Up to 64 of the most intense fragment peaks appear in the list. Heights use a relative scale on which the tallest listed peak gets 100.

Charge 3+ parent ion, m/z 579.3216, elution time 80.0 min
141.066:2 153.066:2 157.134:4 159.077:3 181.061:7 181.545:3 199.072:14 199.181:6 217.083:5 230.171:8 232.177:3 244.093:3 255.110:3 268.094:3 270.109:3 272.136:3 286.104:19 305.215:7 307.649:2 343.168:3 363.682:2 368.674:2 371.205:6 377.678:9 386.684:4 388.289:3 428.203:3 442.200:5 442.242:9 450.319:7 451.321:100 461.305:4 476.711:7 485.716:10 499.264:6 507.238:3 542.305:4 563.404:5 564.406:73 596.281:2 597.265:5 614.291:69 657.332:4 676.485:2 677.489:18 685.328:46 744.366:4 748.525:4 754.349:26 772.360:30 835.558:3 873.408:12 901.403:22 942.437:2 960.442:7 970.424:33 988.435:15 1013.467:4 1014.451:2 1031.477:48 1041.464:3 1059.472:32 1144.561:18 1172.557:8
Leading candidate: RDVAGDASESALLK[TMTpro]
Estimated confidence: secure
Alternatives: -
Modified residues: a TMTpro tag on K14
Molecular formula: C67[13C]7H127N19[15N]2O26
Calculated monoisotopic mass: 1734.9437 Da
Share of listed intensity explained: 86%
Bond coverage: 12 of 13
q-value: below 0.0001
Source protein: Sodium/potassium-transporting ATPase subunit alpha-3 (Atp1a3, Q6PIC6)
Observed mass: 1734.943 Da
Residues whose order the peaks leave open: R1-D2
Assigned peaks: 451.321: y1, 564.406: y2, 677.489: y3, 748.525: y4, 835.558: y5, 272.136: b2, 371.205: b3, 442.242: b4, 499.264: b5, 614.291: b6, 307.649: b6^2+, 685.328: b7, 343.168: b7^2+, 772.360: b8, 386.684: b8^2+, 901.403: b9, 988.435: b10, 1059.472: b11, 1172.557: b12, 255.110: b2-NH3, 596.281: b6-H2O, 597.265: b6-NH3, 754.349: b8-H2O, 377.678: b8-H2O^2+, 442.200: b9-H2O^2+, 970.424: b10-H2O, 485.716: b10-H2O^2+, 1041.464: b11-H2O, 657.332: a7, 744.366: a8, 873.408: a9, 960.442: a10, 1031.477: a11, 1144.561: a12, 141.066: int. AS-H2O, 159.077: int. AS, 199.072: int. SE-H2O, 217.083: int. SE, 244.093: int. AGD, 305.215: intact tag

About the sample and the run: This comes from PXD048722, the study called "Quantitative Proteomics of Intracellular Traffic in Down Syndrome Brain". The sample was sourced from Mus musculus. Sample conditions: strain: Ts65Dn x B6C3F1 offspring; material: cerebral cortex synaptic fraction; extract: Triton-insoluble synaptic fraction. Protease: trypsin. What were the spectra measured on? Orbitrap Fusion.